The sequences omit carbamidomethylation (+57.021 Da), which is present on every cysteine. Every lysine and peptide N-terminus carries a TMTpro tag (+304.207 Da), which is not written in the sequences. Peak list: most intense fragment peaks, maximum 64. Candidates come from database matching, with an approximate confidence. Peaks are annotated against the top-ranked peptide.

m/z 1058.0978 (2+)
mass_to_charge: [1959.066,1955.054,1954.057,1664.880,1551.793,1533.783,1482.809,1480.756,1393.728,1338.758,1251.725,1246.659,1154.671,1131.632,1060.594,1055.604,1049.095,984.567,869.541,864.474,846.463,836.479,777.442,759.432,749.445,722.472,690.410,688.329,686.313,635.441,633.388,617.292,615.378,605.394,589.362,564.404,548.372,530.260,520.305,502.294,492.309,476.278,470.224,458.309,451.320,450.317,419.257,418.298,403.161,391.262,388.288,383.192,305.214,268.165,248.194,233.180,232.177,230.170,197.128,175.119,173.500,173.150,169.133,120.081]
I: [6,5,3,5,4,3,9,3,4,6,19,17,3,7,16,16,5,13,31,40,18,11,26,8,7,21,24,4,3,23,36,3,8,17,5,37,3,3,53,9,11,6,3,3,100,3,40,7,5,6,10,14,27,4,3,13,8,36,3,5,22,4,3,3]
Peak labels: 451.32: y1 +K, 564.40: y2 +I, 635.44: y3 +A, 722.47: y4 +S, 869.54: y5 +F, 984.57: y6 +D, 1055.60: y7 +A, 1154.67: y8 +V, 1251.73: y9 +P, 1338.76: y10 +S, 1482.81: y12 +GS, 419.26: b1 +N, 520.31: b2 +T, 633.39: b3 +I, 690.41: b4 +G, 777.44: b5 +S, 864.47: b6 +S, 1060.59: b8 +PV, 1131.63: b9 +A, 1246.66: b10 +D, 1393.73: b11 +F, 1480.76: b12 +S, 1551.79: b13 +A, 1664.88: b14 +I, 502.29: b2-H2O, 615.38: b3-H2O, 759.43: b5-H2O, 846.46: b6-H2O, 1533.78: b13-H2O, 391.26: a1, 492.31: a2, 605.39: a3, 749.45: a5, 836.48: a6, 1049.10: precursor-H2O++, 169.13: internal PV-CO, 197.13: internal PV, 268.17: internal PVA, 383.19: internal PVAD, 530.26: internal PVADF, 617.29: internal PVADFS, 120.08: imm F, 305.21: cleaved tag
Proposed sequence: NTIGSSPVADFSAIK, probability 0.99
Elemental formula: C82[13C]14H157N19[15N]4O29 | Share of listed intensity explained: 82% | Bond coverage: 14 of 14 | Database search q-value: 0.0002

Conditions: The sample derives from Rattus norvegicus. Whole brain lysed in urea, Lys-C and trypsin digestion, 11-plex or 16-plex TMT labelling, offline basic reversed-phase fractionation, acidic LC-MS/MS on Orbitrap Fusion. Proteins were cut into peptides with trypsin. Fragmentation was carried out by HCD, with Orbitrap Fusion as the instrument.